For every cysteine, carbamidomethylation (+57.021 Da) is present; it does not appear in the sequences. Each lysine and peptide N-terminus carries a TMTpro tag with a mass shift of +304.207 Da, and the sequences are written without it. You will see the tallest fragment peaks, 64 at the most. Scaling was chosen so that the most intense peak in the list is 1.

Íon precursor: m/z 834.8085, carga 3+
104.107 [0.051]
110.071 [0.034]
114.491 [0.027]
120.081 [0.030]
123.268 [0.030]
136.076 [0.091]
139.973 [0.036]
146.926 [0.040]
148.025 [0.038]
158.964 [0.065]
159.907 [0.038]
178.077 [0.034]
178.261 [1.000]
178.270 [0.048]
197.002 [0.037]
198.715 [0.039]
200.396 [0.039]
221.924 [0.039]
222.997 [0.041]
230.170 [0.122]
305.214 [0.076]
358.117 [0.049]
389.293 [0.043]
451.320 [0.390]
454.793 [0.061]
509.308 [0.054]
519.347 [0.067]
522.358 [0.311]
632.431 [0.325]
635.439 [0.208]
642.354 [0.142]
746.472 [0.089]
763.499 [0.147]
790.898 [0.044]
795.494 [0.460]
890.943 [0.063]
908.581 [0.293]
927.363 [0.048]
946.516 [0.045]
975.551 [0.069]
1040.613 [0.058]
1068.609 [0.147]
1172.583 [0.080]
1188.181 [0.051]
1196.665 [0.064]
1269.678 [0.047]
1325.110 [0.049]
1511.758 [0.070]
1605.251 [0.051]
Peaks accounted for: 451.32 (y1), 522.36 (y2), 635.44 (y3), 763.50 (y4), 519.35 (b2), 632.43 (b3), 795.49 (b4), 908.58 (b5), 1068.61 (b6), 1196.67 (b7), 746.47 (y4-17), 1040.61 (a6), 136.08 (immonium Y), 305.21 (whole tag)
Top hit: TLLYLCQSLEDVQLAK (99%)
Mods: only the fixed ones | Calculated mass: 2501.4060 Da | Share of listed intensity explained: 50% | Bonds covered: 10 of 15 | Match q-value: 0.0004 | From protein: Pentatricopeptide repeat-containing protein 2, mitochondrial (Ptcd2, Q8R3K3) | Protein's organism: Mus musculus | Precursor neutral mass: 2501.404 Da

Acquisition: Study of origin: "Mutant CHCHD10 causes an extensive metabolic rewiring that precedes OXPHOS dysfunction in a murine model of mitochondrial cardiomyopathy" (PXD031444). This one is from Mus musculus. Experimental condition: material: heart. Cleavage enzyme: trypsin. Acquisition details: instrument Orbitrap Fusion Lumos, fragmentation HCD.